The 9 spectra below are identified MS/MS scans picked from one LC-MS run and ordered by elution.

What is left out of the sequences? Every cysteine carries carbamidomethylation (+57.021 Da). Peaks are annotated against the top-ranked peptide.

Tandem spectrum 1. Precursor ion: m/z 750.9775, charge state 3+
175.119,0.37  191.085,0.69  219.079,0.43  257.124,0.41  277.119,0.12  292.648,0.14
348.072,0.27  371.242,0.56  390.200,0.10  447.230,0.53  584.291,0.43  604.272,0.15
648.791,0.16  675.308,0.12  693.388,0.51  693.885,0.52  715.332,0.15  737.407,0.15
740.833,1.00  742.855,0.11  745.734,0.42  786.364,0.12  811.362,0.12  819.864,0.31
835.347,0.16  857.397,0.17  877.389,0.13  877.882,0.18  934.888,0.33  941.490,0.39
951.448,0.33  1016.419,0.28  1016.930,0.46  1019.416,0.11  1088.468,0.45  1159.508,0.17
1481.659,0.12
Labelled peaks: 740.833: y15++, 191.085: a2, 447.230: y5, 1088.468: y11, 219.079: b2, 584.291: y6, 175.119: y1, 934.888: y19++, 819.864: y17++, 1016.419: y20++, 857.397: y9, 1159.508: y12, 648.791: y13++, 715.332: y7, 292.648: y6++, 877.389: y18++, 811.362: y17-NH3++, 786.364: y8
Best candidate: SMYDDGTPSHAACAAMHGSGAR at M+1
Match confidence: very high
Matched intensity: 53%
Organism: Frankia alni

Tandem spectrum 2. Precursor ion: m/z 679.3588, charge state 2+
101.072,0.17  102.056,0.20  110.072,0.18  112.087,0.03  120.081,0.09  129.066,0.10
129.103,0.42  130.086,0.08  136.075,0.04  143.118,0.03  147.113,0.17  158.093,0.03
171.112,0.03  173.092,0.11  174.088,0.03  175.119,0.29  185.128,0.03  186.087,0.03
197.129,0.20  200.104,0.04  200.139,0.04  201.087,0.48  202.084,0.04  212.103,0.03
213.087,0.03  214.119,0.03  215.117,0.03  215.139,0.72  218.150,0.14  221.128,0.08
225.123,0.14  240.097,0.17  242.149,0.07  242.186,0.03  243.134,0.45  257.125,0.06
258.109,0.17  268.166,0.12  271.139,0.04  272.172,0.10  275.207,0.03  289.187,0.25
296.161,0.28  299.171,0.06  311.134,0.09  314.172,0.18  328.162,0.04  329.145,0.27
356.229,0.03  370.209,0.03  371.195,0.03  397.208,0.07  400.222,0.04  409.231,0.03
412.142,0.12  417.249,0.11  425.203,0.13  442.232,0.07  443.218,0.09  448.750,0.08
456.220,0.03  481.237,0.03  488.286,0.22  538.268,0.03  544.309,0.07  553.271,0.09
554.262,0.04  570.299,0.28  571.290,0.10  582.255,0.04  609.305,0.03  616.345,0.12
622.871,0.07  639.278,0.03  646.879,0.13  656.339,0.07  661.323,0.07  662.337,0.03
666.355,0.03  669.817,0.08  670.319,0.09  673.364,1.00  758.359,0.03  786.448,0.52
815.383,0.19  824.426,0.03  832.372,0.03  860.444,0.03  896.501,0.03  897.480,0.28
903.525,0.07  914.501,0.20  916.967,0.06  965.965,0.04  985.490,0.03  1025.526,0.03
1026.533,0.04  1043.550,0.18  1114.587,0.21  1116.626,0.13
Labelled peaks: 673.364: y7, 215.139: a2, 786.448: y8, 201.087: AE internal, 243.134: b2, 129.103: y1-H2O, 296.161: b3-H2O, 897.480: y9-NH3, 329.145: AEQ internal, 289.187: y3, 488.286: y5, 1114.587: y11, 102.056: a1, 914.501: y9, 1043.550: y10, 314.172: b3, 147.113: y1, 240.097: EQ-H2O internal, 101.072: imm(Q), 258.109: EQ internal, 218.150: y2, 225.123: b2-H2O, 425.203: b4-H2O, 616.345: y6, 417.249: y4, 173.092: AE-CO internal, 443.218: b4, 311.134: AEQ-H2O internal, 130.086: y1-NH3, 656.339: y7-NH3, 442.232: LAEQ internal, 242.149: QL internal, 299.171: QLG internal, 257.125: GQA internal, 328.162: QAQ internal, 200.104: QA internal, 200.139: y2-H2O, 1026.533: y10-NH3, 271.139: AQA internal, 400.222: y4-NH3, 185.128: LA internal, 370.209: LGQA internal, 186.087: GQ internal, 371.195: EQL internal, 143.118: LG-CO internal, 158.093: GQ-CO internal, 171.112: LG internal, 666.355: b6-H2O
Best candidate: ELAEQLGQAQAAK at M+1
Match confidence: very high
Matched intensity: 69%
Organism: Frankia alni

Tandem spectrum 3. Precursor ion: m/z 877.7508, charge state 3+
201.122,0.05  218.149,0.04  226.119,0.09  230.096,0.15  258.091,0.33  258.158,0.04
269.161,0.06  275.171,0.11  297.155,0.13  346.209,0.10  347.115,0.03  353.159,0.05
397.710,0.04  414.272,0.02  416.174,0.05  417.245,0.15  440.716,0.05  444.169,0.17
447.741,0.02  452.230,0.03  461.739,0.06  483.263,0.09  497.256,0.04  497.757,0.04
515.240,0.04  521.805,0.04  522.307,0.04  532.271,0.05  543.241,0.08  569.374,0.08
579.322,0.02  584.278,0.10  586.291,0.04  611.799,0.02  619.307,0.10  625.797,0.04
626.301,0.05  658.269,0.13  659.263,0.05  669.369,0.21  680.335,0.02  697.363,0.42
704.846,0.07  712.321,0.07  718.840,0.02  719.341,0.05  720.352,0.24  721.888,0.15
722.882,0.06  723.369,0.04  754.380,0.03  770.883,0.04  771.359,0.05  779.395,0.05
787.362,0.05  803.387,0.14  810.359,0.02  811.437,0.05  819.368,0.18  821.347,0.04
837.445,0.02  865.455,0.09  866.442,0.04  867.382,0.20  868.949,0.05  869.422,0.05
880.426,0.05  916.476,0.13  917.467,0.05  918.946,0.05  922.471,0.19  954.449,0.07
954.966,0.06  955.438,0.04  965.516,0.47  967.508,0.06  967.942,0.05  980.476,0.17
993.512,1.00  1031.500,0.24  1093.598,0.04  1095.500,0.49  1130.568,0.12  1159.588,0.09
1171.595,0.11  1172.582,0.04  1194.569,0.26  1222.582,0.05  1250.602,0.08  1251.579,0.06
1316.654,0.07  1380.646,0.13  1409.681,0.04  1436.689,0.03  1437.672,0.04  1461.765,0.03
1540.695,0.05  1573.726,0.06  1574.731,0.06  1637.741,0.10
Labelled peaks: 993.512: b10, 1095.500: y11, 965.516: a10, 697.363: b6, 258.091: PC internal, 1194.569: y12, 1031.500: y11-CH4SO, 720.352: y8, 669.369: a6, 867.382: y9, 922.471: b9, 819.368: y15++, 444.169: PCW internal, 980.476: y10, 230.096: PC-CO internal, 417.245: y5, 803.387: y9-CH4SO, 297.155: PAGA internal, 916.476: y10-CH4SO, 658.269: PCWVD internal, 1380.646: y13, 1130.568: y12-CH4SO, 275.171: y3, 619.307: y7, 1637.741: y15, 346.209: y4, 584.278: b5, 226.119: PAG internal, 865.455: b8, 1250.602: b12, 543.241: PCWV internal, 1316.654: y13-CH4SO, 461.739: b9++, 1574.731: y15-CH4SO M+1, 1573.726: y15-CH4SO, 532.271: y6, 626.301: b12++ M+1, 201.122: y2-NH3, 1540.695: y14, 719.341: b13++ M+1, 218.149: y2, 497.757: b10++ M+1, 497.256: b10++, 258.158: TR internal, 397.710: b7++, 625.797: b12++, 515.240: y6-NH3, 347.115: CW internal, 1436.689: b13, 452.230: b4-H2O, 680.335: b6-NH3, 718.840: b13++, 810.359: y15-H2O++
Best candidate: PTRDNIPAGAPCWVDLM(+15.99)TSDAAGAK at M+1
Match confidence: very high
Matched intensity: 75%
Organism: Frankia alni

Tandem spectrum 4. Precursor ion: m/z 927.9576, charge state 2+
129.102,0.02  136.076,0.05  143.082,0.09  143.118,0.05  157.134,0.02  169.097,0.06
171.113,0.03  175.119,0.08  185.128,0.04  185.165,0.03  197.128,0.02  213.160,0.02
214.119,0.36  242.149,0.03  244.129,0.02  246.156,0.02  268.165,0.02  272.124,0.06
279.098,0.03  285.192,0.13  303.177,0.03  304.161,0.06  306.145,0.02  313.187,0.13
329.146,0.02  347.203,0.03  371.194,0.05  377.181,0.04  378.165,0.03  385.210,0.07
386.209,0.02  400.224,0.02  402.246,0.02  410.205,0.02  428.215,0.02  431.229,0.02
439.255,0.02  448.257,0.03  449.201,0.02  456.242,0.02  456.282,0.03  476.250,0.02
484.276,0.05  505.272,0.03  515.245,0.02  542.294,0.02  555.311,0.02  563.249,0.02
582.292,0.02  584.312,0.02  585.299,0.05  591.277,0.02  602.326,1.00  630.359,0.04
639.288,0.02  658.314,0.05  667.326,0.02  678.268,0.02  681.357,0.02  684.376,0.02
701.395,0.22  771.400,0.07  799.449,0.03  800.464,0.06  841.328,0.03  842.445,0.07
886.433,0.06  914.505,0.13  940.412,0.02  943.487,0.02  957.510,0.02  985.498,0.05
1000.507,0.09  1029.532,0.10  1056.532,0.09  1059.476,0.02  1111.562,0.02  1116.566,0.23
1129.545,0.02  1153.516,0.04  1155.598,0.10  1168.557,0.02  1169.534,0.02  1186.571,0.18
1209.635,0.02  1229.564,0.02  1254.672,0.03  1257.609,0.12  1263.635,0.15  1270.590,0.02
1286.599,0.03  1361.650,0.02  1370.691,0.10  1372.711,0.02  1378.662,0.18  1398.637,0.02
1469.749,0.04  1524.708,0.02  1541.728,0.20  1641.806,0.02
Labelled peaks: 602.326: y6, 214.119: b3, 1116.566: y11, 701.395: y7, 1541.728: y14, 1378.662: y13, 1263.635: y12, 285.192: a4, 914.505: y9, 313.187: b4, 1029.532: y10, 143.082: b2, 175.119: y1, 800.464: y8, 585.299: y6-NH3, 143.118: AV-CO internal, 136.076: imm(Y), 1153.516: b11, 448.257: a5, 505.272: y5, 242.149: AAV internal, 347.203: y3, 378.165: VYD internal, 279.098: YD internal, 171.113: AV internal, 431.229: y4-NH3, 584.312: y6-H2O, 246.156: y2, 197.128: VP internal, 1524.708: y14-NH3, 591.277: b6, 476.250: b5, 940.412: b9, 329.146: DNV internal, 428.215: DNVV internal, 449.201: AVYD internal
Best candidate: AAAVYDFSDNVVPGTTAR at M+1
Match confidence: very high
Matched intensity: 61%
Organism: Frankia alni

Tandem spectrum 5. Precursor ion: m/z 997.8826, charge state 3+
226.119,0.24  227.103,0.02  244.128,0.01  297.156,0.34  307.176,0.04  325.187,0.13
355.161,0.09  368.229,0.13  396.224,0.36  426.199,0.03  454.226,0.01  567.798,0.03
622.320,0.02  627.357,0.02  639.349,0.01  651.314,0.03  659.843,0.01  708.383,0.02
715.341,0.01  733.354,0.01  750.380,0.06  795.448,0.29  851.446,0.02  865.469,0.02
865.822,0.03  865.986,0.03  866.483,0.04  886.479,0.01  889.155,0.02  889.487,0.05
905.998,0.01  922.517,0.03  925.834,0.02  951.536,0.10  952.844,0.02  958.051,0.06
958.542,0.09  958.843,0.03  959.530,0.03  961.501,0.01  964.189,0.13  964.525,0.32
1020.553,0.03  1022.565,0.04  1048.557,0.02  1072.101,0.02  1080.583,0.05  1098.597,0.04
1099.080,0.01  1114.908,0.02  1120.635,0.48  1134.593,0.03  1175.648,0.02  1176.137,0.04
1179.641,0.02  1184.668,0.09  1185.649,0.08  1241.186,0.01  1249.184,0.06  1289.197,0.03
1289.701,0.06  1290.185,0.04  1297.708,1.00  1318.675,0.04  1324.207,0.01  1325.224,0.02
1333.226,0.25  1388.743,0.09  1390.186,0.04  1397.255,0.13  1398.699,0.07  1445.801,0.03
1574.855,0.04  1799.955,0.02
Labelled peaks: 1297.708: y26++, 1120.635: y23++, 396.224: b4, 297.156: PQA internal, 964.525: y29+++ M+1, 795.448: y9, 1333.226: y27++, 226.119: PQ internal, 368.229: a4, 964.189: y29+++, 325.187: b3, 1397.255: y28++, 951.536: y11, 1184.668: y24++, 355.161: PEQ internal, 1388.743: y28-NH3++, 750.380: b7, 1289.701: y26-NH3++ M+1, 1249.184: y25++, 958.051: y20++, 1080.583: y12, 889.487: y27+++ M+1, 307.176: b3-H2O, 866.483: y18++ M+1, 1176.137: y24-NH3++, 1574.855: y17, 1022.565: y21++, 1289.197: y26-NH3++, 865.986: y18++, 651.314: PQAPEQ internal, 1445.801: y29++, 426.199: QAPE internal, 922.517: y19++, 627.357: y7, 889.155: y27+++, 227.103: PE internal, 1048.557: b20++, 1179.641: y13, 1072.101: y22++, 622.320: b6, 708.383: b13++, 1175.648: y24-H2O++, 1324.207: y27-H2O++, 905.998: b17++, 733.354: b7-NH3
Best candidate: VPQAPEQPVEALRPVQAVEGVPAGPGVAAR at M+2
Match confidence: very high
Matched intensity: 86%
Organism: Frankia alni

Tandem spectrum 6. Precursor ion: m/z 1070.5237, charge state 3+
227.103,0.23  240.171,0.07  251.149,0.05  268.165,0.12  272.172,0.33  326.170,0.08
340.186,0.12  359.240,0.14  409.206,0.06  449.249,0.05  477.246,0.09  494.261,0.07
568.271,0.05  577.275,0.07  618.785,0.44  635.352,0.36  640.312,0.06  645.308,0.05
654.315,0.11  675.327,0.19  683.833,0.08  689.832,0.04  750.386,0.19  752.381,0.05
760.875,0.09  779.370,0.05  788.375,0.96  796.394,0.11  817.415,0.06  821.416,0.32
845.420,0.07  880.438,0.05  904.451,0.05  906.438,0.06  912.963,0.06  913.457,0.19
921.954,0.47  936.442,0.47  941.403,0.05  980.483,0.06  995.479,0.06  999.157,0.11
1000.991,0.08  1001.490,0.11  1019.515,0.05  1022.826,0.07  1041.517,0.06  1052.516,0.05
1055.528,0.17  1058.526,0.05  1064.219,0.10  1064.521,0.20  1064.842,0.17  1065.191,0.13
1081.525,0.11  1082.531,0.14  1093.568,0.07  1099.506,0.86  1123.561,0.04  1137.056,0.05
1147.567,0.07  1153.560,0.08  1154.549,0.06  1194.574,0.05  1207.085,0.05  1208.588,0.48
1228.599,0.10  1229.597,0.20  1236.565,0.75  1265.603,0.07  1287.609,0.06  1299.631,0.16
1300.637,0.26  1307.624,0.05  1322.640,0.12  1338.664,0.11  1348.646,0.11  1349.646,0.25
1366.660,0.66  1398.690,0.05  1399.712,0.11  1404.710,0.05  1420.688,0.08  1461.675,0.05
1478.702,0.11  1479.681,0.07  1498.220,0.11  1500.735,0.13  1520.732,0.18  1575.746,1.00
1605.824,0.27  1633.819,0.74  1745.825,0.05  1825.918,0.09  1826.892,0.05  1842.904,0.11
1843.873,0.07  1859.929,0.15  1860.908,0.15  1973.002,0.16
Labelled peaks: 1575.746: y13, 788.375: y13++, 1099.506: y9, 1236.565: y10, 1633.819: b17, 1366.660: b14, 1208.588: b12, 921.954: y16++, 936.442: y8, 618.785: y10++, 635.352: y5, 821.416: y7, 1605.824: a17, 1349.646: y11, 227.103: PE internal, 1064.521: precursor-NH3+++, 675.327: y11++, 750.386: y6, 1520.732: b16, 1055.528: b21++, 1973.002: b20, 1859.929: b19, 359.240: y3, 340.186: LPE internal, 268.165: PGL internal, 1842.904: y16, 1338.664: a14, 1348.646: b14-H2O, 1498.220: y27++, 796.394: b8, 999.157: y27+++, 1478.702: y12, 1001.490: y18++ M+1, 477.246: PEIH internal, 760.875: b16++, 1000.991: y18++, 683.833: b14++, 494.261: PGLPE internal, 1022.826: y28+++, 1265.603: b13, 1093.568: b11, 640.312: PEIHY internal, 1287.609: b25++, 817.415: b17++, 1461.675: y12-NH3, 1137.056: b22++, 1207.085: y22++, 1194.574: b23++, 779.370: b8-NH3, 251.149: IH internal
Best candidate: AAAPAEERPTVDGTPGLPEIHYDADFEALR at M+1
Match confidence: very high
Matched intensity: 72%
Organism: Frankia alni

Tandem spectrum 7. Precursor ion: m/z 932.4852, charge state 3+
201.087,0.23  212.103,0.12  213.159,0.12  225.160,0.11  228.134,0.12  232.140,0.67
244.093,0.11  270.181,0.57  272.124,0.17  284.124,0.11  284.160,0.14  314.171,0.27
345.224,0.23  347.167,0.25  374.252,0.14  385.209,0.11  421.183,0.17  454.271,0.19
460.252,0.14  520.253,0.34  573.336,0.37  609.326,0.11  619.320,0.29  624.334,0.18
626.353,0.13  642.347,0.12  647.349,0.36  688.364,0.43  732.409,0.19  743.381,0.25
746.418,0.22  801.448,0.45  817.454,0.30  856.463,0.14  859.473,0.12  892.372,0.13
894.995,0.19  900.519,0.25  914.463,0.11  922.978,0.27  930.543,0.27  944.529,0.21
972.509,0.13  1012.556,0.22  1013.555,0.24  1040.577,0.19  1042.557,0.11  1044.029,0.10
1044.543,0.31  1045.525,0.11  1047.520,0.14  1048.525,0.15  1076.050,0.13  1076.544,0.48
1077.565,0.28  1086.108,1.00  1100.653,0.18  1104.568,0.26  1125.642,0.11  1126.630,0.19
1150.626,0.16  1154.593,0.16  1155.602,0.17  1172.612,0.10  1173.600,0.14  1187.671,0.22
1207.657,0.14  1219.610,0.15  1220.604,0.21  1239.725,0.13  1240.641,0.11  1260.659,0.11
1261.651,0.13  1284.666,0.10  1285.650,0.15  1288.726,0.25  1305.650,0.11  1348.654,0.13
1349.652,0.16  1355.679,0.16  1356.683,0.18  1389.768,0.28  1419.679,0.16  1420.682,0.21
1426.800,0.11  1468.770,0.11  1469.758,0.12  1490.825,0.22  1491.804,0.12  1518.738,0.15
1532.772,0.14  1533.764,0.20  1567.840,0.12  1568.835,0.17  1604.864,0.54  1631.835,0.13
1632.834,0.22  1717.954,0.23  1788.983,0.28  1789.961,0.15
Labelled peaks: 232.140: y2, 1076.544: y20++ M+1, 801.448: y7, 688.364: y6, 573.336: y5, 520.253: PADHV internal, 619.320: PADHVV internal, 314.171: b3, 1104.568: y10, 347.167: y3, 900.519: y8, 1632.834: y15 M+1, 1420.682: y13 M+1, 1220.604: y11 M+1, 1533.764: y14 M+1, 1040.577: y10-CH4SO, 624.334: b7-H2O, 1356.683: y13-CH4SO M+1, 421.183: PADH internal, 1155.602: y11-CH4SO, 272.124: AEA internal, 1568.835: y15-CH4SO M+1, 1419.679: y13, 1349.652: y12 M+1, 1355.679: y13-CH4SO, 1219.610: y11, 1532.772: y14, 460.252: y4, 1076.050: y20++, 1631.835: y15, 1348.654: y12, 1261.651: b13 M+1, 1567.840: y15-CH4SO, 642.347: b7, 1260.659: b13, 385.209: b4, 284.124: PAD internal, 1468.770: y14-CH4SO, 1044.029: b21-H2O++
Best candidate: LAEATGVPADHVVLAEDGM(+15.99)VIDLIDGR at M+3
Match confidence: very high
Matched intensity: 41%
Organism: Frankia alni

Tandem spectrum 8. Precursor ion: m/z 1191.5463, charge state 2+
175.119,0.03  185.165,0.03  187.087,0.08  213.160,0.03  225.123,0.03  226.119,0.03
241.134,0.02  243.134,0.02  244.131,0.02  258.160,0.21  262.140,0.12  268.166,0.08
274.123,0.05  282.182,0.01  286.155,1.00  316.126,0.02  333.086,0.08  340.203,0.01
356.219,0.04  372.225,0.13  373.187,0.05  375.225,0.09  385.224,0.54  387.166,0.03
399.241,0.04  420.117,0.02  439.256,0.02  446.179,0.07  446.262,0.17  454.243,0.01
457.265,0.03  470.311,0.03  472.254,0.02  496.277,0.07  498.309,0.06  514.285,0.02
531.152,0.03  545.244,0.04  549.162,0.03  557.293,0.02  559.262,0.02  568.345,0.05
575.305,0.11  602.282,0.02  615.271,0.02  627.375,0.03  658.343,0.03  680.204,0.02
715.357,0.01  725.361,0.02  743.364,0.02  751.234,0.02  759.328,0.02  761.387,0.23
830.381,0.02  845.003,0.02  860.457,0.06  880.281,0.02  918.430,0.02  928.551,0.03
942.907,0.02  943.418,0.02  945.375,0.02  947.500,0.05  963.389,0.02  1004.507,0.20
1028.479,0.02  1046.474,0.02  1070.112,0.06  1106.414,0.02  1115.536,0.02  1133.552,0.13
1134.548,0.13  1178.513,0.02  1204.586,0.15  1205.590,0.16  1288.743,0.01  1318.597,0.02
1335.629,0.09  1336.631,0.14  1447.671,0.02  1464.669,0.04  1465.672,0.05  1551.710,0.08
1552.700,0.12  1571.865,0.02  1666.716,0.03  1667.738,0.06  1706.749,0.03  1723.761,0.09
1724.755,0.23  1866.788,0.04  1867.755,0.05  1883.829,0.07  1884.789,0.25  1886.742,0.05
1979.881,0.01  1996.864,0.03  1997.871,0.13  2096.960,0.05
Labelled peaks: 286.155: b2, 385.224: b3, 761.387: y6, 1724.755: y16 M+1, 258.160: a2, 1004.507: y9, 446.262: y4, 1205.590: y11 M+1, 1204.586: y11, 1336.631: y12 M+1, 1997.871: y18 M+1, 1134.548: y10 M+1, 1133.552: y10, 1552.700: y14 M+1, 262.140: y2, 575.305: y5, 1335.629: y12, 375.225: y3, 1723.761: y16, 333.086: CGD internal, 1551.710: y14, 860.457: y7, 498.309: b4, 373.187: SVW internal, 1465.672: y13 M+1, 947.500: y8, 274.123: IC internal, 399.241: WVI internal, 1464.669: y13, 185.165: VI-CO internal, 1996.864: y18, 658.343: b5, 387.166: WEA internal, 213.160: VI internal, 1706.749: y16-NH3, 470.311: a4, 1666.716: y15, 1115.536: y10-H2O, 830.381: b7, 420.117: CGDS internal, 244.131: y2-H2O, 557.293: y5-H2O, 743.364: y6-H2O, 1046.474: b9, 1318.597: y12-NH3, 715.357: b6
Best candidate: VWVICGDSEMAEGSVWEALDK at M+1
Match confidence: very high
Matched intensity: 72%
Organism: Frankia alni

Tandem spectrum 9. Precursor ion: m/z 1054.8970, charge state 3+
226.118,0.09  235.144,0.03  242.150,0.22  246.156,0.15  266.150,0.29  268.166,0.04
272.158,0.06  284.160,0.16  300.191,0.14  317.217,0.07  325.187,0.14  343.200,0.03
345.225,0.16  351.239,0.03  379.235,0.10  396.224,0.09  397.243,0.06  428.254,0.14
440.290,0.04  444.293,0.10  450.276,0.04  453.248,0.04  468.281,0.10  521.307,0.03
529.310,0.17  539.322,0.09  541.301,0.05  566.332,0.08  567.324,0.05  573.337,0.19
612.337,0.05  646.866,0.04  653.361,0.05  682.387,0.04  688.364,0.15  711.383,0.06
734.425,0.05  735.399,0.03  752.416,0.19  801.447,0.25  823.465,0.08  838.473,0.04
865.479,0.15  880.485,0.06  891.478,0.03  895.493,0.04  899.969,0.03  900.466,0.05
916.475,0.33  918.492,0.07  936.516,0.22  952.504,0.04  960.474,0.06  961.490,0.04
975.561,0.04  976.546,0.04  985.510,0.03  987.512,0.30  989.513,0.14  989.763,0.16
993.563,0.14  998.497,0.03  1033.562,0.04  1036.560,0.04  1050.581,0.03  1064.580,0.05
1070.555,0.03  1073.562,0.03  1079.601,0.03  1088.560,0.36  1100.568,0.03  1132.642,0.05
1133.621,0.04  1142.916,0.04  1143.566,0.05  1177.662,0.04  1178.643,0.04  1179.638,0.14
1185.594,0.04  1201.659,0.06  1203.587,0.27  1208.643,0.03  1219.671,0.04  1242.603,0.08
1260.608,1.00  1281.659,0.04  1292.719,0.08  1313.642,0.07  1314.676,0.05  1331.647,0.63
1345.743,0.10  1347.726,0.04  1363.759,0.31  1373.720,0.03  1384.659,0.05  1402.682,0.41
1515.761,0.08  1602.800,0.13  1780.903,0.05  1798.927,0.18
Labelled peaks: 1260.608: y12, 1331.647: y13, 1402.682: y14, 1088.560: y10, 916.475: y8, 1363.759: b14, 987.512: y9, 266.150: PVS-H2O internal, 1203.587: y11, 801.447: y7, 242.150: LQ internal, 573.337: y5, 1798.927: y18, 284.160: PVS internal, 345.225: y3, 688.364: y6, 246.156: y2, 428.254: b4, 300.191: b3, 1179.638: b12, 325.187: PQV internal, 1602.800: y16, 444.293: y4, 1345.743: b14-H2O, 468.281: PVSLA internal, 226.118: QP internal, 396.224: PQVA internal, 539.322: PVSLAA internal, 566.332: PQVAGL internal, 1515.761: y15, 823.465: b8, 1242.603: y12-H2O, 1292.719: b13, 1313.642: y13-H2O, 880.485: b9, 397.243: PVSL internal, 900.466: y18++ M+1, 653.361: b6, 1780.903: y18-H2O, 734.425: b7-H2O, 1384.659: y14-H2O, 975.561: b10-H2O, 453.248: QPQV internal, 1033.562: b11-NH3, 268.166: APV internal, 976.546: b10-NH3, 899.969: y18++, 343.200: SLAA internal, 1070.555: y10-H2O, 735.399: b7-NH3
Best candidate: SVLQPQVAGLGELAPVSLAAGDTADLDEVVAR at M+1
Match confidence: very high
Matched intensity: 72%
Organism: Frankia alni

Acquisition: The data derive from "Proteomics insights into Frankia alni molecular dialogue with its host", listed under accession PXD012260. The sample was sourced from Frankia alni ACN14a. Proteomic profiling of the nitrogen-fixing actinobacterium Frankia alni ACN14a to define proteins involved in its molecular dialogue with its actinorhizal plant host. Experimental condition: strain: ACN14a. Digestion: trypsin. Mass spectrometer used: Q Exactive.